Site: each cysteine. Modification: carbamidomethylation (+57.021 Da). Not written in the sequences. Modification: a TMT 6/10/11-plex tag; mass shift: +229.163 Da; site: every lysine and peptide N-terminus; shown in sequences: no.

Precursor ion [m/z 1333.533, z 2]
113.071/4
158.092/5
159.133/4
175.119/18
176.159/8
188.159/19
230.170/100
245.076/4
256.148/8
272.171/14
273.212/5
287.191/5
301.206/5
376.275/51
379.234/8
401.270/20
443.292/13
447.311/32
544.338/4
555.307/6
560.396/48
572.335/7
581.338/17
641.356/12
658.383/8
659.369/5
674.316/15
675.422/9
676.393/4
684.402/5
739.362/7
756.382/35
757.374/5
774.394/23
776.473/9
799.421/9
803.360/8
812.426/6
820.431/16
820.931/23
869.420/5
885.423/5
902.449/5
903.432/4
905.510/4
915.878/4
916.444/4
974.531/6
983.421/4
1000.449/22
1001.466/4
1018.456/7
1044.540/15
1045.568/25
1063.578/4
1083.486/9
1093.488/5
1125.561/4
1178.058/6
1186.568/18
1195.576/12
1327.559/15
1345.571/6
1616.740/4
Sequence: unknown
Observed mass: 2665.051 Da

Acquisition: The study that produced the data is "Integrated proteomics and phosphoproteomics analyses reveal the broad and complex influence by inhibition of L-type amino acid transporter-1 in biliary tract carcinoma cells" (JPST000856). Material from Homo sapiens was analysed. Conditions of this sample: strain: KKU-100; material: biliary tract cancer cells; extract: IMAC phosphopeptide enrichment. The digest was prepared with trypsin. Instrument = Q Exactive.